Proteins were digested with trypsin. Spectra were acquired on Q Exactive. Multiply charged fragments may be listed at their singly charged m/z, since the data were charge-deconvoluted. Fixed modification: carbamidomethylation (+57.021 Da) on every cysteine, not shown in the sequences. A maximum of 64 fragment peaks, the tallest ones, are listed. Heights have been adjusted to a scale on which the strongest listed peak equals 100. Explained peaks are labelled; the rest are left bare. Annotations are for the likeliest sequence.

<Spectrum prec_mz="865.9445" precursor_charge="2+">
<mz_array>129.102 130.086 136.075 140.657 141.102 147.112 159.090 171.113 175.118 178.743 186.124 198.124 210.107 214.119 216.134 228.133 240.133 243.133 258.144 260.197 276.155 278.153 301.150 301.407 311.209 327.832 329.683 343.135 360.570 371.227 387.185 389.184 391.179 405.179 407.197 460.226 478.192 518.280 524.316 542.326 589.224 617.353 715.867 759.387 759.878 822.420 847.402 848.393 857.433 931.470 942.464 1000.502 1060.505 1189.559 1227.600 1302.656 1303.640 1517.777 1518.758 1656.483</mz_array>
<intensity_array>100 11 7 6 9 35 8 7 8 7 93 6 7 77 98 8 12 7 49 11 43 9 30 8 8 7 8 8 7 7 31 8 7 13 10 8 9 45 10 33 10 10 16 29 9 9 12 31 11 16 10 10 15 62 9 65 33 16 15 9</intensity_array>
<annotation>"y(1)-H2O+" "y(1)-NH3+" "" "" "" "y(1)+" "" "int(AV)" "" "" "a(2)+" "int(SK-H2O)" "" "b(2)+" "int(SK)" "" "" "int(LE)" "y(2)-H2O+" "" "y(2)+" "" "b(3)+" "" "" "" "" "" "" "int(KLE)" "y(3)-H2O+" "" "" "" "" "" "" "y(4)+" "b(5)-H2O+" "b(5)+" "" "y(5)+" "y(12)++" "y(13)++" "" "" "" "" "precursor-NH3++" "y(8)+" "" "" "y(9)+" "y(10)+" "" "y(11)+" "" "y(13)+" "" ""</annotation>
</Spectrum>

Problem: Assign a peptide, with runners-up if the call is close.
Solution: {"NVSKLEEENAVLEEK": "very strong, 99%"}

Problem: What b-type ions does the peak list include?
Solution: b2, b3 and b5.

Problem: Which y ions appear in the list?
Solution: y1, y2, y4, y5, y8, y9, y10, y11, y12 and y13.